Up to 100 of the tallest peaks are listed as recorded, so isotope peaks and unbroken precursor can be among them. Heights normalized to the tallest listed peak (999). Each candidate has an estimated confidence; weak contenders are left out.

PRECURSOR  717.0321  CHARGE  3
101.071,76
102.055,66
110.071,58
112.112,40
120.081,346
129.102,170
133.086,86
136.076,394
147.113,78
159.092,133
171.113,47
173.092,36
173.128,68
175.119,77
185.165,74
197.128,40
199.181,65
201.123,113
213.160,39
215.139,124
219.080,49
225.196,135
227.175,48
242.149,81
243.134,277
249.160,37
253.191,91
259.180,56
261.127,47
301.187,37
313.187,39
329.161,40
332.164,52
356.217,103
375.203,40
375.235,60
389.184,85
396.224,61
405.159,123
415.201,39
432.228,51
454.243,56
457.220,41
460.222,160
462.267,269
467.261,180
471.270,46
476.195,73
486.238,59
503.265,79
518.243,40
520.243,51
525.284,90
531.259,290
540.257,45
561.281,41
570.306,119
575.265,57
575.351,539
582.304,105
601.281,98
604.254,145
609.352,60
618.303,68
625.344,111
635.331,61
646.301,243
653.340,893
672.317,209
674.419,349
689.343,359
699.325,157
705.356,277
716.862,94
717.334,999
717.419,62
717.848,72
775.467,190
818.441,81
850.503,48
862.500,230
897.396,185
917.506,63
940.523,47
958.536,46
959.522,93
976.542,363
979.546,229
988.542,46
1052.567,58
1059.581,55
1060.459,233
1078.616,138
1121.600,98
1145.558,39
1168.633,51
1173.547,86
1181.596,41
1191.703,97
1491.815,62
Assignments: 575.351 y5 | 136.076 imm Y | 976.542 y9 | 674.419 y6 | 120.081 imm F | 462.267 y4 | 1060.459 b8 | 862.500 y8 | 775.467 y7 | 897.396 b7 | 959.522 y9-NH3 | 1173.547 b9 | 175.119 y1 | 102.055 imm E | 375.235 y3 | 520.243 internal-EYIN | 958.536 y9-H2O | 1145.558 a9
Possible identities: {"YKEAFEEYINSTVLSSLR": "firm, 99%"}
Modified residues: none
Molecular formula: C97H149N23O32
Precursor mass error: +0.3 ppm
Explained intensity: 28%
Cleavages seen: 10 of 17
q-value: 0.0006
Source protein: Cullin-1 (cul1A, Q711G8)
Measured neutral mass: 2148.074 Da
Order not fixed by the main ion series: Y1-E7, S16-L17

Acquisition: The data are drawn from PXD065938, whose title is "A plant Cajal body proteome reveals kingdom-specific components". Sample source (organism): Nicotiana benthamiana. Conditions of this sample: material: leaf nuclear fractions and isolated Cajal bodies; extract: fluorescence-activated sorted nuclei and particles, crosslink reversed; method: label-free, Orbitrap Exploris 480, top20 HCD; pooled peak list. The peptides come from proteins digested with trypsin. Fragment m/z values are singly charged equivalents where a charge could be assigned, and as recorded otherwise.